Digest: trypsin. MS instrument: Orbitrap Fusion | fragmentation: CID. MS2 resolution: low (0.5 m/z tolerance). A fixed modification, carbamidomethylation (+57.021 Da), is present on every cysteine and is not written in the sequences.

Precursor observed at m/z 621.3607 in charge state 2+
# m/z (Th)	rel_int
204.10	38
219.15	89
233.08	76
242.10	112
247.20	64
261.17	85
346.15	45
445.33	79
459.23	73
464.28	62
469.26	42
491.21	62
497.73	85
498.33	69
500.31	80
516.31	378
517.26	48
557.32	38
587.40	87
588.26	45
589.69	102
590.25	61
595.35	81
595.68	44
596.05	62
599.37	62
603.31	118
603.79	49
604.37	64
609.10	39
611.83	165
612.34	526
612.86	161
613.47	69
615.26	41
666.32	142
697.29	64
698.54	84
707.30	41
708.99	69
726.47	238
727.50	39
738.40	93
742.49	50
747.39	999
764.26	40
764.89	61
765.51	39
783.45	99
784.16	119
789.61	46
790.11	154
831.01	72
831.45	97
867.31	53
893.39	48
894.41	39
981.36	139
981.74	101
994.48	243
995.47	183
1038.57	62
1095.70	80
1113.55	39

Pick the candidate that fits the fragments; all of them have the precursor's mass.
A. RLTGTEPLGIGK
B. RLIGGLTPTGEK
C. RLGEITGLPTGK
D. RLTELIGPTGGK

Answer: D

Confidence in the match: almost certain
Explained peaks: 204.10 = y2, 242.10 = a2, 261.17 = y3, 459.23 = y5, 498.33 = y6-H2O, 500.31 = b4, 516.31 = y6, 517.26 = y6+i, 595.35 = b5-H2O, 612.34 = prec-H2O^2, 726.47 = b6, 727.50 = b6+i, 742.49 = y8, 783.45 = b7, 1038.57 = b10, 1095.70 = b11